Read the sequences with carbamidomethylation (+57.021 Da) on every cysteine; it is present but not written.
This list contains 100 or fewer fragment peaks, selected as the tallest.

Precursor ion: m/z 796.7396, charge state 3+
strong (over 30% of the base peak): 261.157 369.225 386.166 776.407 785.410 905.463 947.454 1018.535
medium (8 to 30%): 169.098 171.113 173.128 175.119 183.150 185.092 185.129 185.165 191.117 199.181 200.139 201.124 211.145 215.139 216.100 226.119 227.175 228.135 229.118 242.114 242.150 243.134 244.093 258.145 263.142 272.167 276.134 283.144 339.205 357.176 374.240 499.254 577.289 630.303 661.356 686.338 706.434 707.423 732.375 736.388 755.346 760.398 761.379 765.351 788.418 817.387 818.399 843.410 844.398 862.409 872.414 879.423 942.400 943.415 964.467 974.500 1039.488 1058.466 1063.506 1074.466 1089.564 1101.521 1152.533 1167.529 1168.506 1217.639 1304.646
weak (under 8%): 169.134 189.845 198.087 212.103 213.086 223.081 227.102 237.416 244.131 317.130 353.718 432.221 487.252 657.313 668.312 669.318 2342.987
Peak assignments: y2+ = 261.16, y3+ = 374.24, y7+ = 776.41, y8+ = 905.46, y9+ = 1018.54, y10+ = 1089.56, y12+ = 1217.64, y13+ = 1304.65, b4+ = 386.17, b5+ = 499.25, b8+ = 843.41, y2-NH3+ = 244.13, b6-NH3+ = 668.31, b7-NH3+ = 755.35, int. SGA-H2O = 198.09, int. SGA = 216.10, int. NEI = 357.18
Candidate peptides:
#1 AANEIWSAIQSGAALEDSSILNK (99%)
Modified residues: none
Elemental formula: C103H166N28O37
Error: +0.0 ppm
Intensity explained: 27%
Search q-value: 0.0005
Taxon: Danio rerio
Measured neutral mass: 2387.197 Da
Order not fixed by the main ion series: A1-E4, W6-A8, I9-Q10, G12-A13, D17-I20, N22-K23

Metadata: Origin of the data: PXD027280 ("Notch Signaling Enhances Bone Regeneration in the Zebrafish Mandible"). The sample derives from Danio rerio. The study asks how Notch signaling affects bone regeneration after mandibular injury in zebrafish, using pharmacological Notch inhibition and conditional transgenic Notch stimulation. Proteomics of the regenerating mandible tissue was used to examine how Notch shapes the metabolic landscape of the callus. The sample: material: regenerating mandible tissue. Protease: trypsin. Which instrument? Q Exactive HF. Fragment peaks have been charge-reduced to 1+ wherever their charge could be determined.